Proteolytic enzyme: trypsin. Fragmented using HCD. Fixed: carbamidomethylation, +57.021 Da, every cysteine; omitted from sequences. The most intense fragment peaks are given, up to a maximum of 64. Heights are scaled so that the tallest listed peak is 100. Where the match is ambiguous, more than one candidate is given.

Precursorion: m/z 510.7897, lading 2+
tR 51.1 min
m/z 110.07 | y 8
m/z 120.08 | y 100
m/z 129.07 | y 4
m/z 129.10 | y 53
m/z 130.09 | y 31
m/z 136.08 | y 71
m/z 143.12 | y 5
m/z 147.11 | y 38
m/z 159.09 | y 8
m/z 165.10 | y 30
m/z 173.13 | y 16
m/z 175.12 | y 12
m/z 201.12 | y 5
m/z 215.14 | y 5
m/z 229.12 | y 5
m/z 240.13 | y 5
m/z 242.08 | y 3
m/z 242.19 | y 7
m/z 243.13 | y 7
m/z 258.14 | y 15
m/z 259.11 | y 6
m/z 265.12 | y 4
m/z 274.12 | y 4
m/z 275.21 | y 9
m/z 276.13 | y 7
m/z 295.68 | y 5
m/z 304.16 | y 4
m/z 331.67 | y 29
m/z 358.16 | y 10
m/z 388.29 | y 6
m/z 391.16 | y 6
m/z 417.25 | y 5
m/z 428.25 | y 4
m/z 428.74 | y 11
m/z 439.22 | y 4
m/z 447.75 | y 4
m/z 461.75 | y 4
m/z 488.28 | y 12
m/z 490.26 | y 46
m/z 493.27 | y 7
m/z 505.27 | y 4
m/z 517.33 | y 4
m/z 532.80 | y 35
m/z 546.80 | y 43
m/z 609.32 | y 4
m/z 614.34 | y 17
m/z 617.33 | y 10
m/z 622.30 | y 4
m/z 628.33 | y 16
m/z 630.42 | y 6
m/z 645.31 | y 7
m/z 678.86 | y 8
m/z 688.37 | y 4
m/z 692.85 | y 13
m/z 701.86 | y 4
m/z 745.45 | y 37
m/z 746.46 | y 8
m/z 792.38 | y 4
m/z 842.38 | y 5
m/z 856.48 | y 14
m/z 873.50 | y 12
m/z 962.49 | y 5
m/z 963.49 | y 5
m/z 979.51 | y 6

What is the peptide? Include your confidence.
FQDIEKIK, 0.95

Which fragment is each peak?
147.11: y1 +K, 388.29: y3 +KI, 517.33: y4 +E, 630.42: y5 +I, 745.45: y6 +D, 873.50: y7 +Q, 276.13: b2 +FQ, 391.16: b3 +D, 129.10: y1-18, 130.09: y1-17, 242.19: y2-18, 856.48: y7-17, 428.25: y7-18^2, 428.74: y7-17^2, 259.11: b2-17, 358.16: DIE internal, 120.08: imm. F

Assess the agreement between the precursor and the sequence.
Calculated m/z: 510.7898; error: -0.3 ppm.